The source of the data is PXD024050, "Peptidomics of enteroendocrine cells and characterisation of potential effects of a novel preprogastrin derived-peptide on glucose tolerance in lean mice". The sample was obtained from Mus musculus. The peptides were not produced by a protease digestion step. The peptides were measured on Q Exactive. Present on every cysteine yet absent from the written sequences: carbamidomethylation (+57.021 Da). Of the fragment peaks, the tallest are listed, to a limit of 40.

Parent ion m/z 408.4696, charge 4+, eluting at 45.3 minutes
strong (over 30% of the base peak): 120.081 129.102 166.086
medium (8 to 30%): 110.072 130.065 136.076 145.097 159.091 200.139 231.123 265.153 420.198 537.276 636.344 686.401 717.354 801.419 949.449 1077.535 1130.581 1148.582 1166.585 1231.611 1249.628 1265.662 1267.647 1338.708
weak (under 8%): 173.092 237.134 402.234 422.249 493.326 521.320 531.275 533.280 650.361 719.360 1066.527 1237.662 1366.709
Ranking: {"TAKTEWLDGKHVVF": 0.99}
Elemental formula: C76H115N19O21 | Mass error: -1.3 ppm | Explained intensity: 57% | Cleavages seen: 10 of 13 | Protein: Peptidyl-prolyl cis-trans isomerase A (Ppia, P17742) | Species: Mus musculus | Order taken from the database: T1-A2, K3-T4, G9-K10
Fragment assignments:
120.08 → imm. F
166.09 → y(1)
1249.63 → b(11)-18
159.09 → imm. W
110.07 → imm. H
145.10 → a(2)
717.35 → b(6)
686.40 → y(6)
200.14 → internal AK
801.42 → y(7)
1130.58 → b(10)
1338.71 → a(12)
1267.65 → b(11)
265.15 → y(2)
422.25 → internal GKHV
531.28 → b(5)
173.09 → b(2)
1366.71 → b(12)
237.13 → internal HV
402.23 → b(4)